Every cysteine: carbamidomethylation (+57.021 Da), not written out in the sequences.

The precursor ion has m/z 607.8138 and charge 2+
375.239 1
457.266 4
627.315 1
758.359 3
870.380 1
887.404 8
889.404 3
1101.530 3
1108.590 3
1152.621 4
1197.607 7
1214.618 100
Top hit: LK(hib)EMTNHQK
Assignment confidence: low
Matched peaks:
ion	m/z
y5	627.315
y6	758.359
y7	887.404
y8	1101.530
b3	457.266
y7-NH3	870.380
precursor	1214.618

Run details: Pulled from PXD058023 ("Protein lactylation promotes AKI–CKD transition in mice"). This sample is of Mus musculus origin. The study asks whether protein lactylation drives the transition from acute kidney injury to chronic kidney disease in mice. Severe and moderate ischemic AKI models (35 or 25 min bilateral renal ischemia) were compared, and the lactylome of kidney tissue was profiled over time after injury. The sample: material: kidney. The sample was digested using trypsin. Instrument of acquisition: timsTOF Pro. Fragment peaks have been charge-reduced to 1+ wherever their charge could be determined.